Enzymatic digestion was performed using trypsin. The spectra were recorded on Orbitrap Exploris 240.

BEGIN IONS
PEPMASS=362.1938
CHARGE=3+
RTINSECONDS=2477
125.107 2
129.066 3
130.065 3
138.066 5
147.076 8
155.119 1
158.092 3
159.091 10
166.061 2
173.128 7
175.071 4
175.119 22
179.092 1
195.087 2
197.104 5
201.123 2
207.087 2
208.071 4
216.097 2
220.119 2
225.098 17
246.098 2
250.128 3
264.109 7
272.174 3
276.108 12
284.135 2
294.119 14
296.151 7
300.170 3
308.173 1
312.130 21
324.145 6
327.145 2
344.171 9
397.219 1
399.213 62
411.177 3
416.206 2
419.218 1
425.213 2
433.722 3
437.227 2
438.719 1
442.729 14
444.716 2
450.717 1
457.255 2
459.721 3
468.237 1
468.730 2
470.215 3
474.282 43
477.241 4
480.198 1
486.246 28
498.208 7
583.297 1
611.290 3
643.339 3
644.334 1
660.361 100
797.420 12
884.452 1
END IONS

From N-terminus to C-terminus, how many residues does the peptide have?
Length: 8 residues.

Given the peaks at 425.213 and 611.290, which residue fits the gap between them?
The gap comes to 186.077. The residue that fits is tryptophan (W), residue mass 186.079.

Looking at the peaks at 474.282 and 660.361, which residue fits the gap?
Between the peaks lies a gap of 186.079, matching tryptophan (W), for which the residue mass is 186.079.

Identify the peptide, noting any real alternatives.
LSSHWIWR
Probability: 99%

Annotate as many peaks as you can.
ion	m/z
internal-SS-CO	147.076
y1-NH3	158.092
imm. W	159.091
a2	173.128
internal-SS	175.071
y1	175.119
internal-SH-CO	197.104
b2	201.123
internal-SH-H2O	207.087
internal-SH	225.098
internal-WI-CO	272.174
internal-SSH-H2O	294.119
internal-HW-CO	296.151
internal-WI	300.170
internal-SSH	312.130
internal-HW	324.145
y2-NH3	344.171
a4	397.219
y5++	399.213
internal-SHW	411.177
b4	425.213
y6-H2O++	433.722
internal-HWI	437.227
y6++	442.729
y3-NH3	457.255
y3	474.282
y7-H2O++	477.241
y7++	486.246
internal-SSHW	498.208
a5	583.297
b5	611.290
y4-NH3	643.339
y4	660.361
y5	797.420
y6	884.452

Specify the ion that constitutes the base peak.
At m/z 660.361 the ion is y4, which denotes the last 4 residues (WIWR), charge 1+.

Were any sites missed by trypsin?
No.